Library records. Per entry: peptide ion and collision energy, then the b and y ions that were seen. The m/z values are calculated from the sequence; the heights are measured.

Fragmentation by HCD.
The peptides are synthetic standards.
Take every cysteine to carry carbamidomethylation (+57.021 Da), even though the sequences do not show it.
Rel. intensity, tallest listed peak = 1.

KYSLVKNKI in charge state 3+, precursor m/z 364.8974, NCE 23
- 132.102 | 0.125 [y1],
- 251.671 | 0.042 [y4²⁺],
- 260.197 | 0.042 [y2],
- 301.205 | 0.042 [y5²⁺],
- 357.747 | 0.042 [y6²⁺],
- 374.240 | 0.167 [y3],
- 401.263 | 0.167 [y7²⁺],
- 417.248 | 0.042 [b7²⁺],
- 481.295 | 0.167 [b8²⁺],
- 482.795 | 1.000 [y8²⁺],
- 492.282 | 0.208 [b4],
- 502.335 | 0.375 [y4],
- 591.350 | 0.042 [b5],
- 601.403 | 0.125 [y5],
- 801.519 | 0.042 [y7],
- 833.488 | 0.042 [b7]

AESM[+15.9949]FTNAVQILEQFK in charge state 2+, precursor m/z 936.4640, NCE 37
- 147.113 | 0.280 [y1],
- 201.087 | 0.570 [b2],
- 288.119 | 0.520 [b3],
- 294.181 | 0.810 [y2],
- 422.240 | 0.530 [y3],
- 435.154 | 0.150 [b4],
- 538.311 | 0.020 [y9²⁺],
- 551.282 | 0.810 [y4],
- 582.223 | 0.050 [b5],
- 664.366 | 1.000 [y5],
- 683.271 | 0.030 [b6],
- 777.451 | 0.500 [y6],
- 797.313 | 0.040 [b7],
- 868.351 | 0.100 [b8],
- 905.509 | 0.400 [y7],
- 967.419 | 0.020 [b9],
- 1004.578 | 0.400 [y8],
- 1075.615 | 0.260 [y9],
- 1095.478 | 0.020 [b10],
- 1189.658 | 0.250 [y10],
- 1290.705 | 0.260 [y11],
- 1437.774 | 0.140 [y12]

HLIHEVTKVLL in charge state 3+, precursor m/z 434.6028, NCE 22
- 132.102 | 0.484 [y1],
- 245.186 | 0.326 [y2],
- 251.150 | 0.895 [b2],
- 315.672 | 1.000 [b5²⁺],
- 364.234 | 0.126 [b3],
- 365.206 | 0.474 [b6²⁺],
- 415.730 | 0.074 [b7²⁺],
- 469.787 | 0.105 [y8²⁺],
- 472.349 | 0.063 [y4],
- 479.777 | 0.379 [b8²⁺],
- 501.293 | 0.484 [b4],
- 526.329 | 0.253 [y9²⁺],
- 529.311 | 0.674 [b9²⁺],
- 573.397 | 0.505 [y5],
- 582.871 | 0.200 [y10²⁺],
- 585.853 | 0.568 [b10²⁺],
- 630.336 | 0.095 [b5],
- 672.465 | 0.358 [y6],
- 729.404 | 0.095 [b6],
- 801.508 | 0.200 [y7],
- 830.452 | 0.074 [b7]

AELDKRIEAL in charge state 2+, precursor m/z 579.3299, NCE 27
- 132.102 | 0.080 [y1],
- 201.087 | 0.660 [b2],
- 203.139 | 0.110 [y2],
- 314.171 | 0.120 [b3],
- 332.182 | 0.030 [y3],
- 357.201 | 0.020 [b6²⁺],
- 365.235 | 0.100 [y6²⁺],
- 413.743 | 0.100 [b7²⁺],
- 422.748 | 0.110 [y7²⁺],
- 429.198 | 0.120 [b4],
- 478.264 | 0.440 [b8²⁺],
- 479.290 | 1.000 [y8²⁺],
- 513.783 | 0.440 [b9²⁺],
- 543.811 | 0.330 [y9²⁺],
- 601.367 | 0.160 [y5],
- 713.394 | 0.150 [b6],
- 729.462 | 0.450 [y6],
- 826.478 | 0.200 [b7],
- 844.489 | 0.520 [y7],
- 955.521 | 0.100 [b8],
- 957.573 | 0.470 [y8],
- 1026.558 | 0.050 [b9],
- 1086.615 | 0.020 [y9]

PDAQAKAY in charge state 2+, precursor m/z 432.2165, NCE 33
- 182.081 | 1.000 [y1],
- 213.087 | 0.830 [b2],
- 253.118 | 0.300 [y2],
- 284.124 | 0.380 [b3],
- 341.680 | 0.150 [b7²⁺],
- 381.213 | 0.430 [y3],
- 412.183 | 0.290 [b4],
- 452.250 | 0.380 [y4],
- 483.220 | 0.280 [b5],
- 580.309 | 0.090 [y5],
- 611.315 | 0.060 [b6],
- 651.346 | 0.310 [y6],
- 682.352 | 0.060 [b7],
- 766.373 | 0.450 [y7]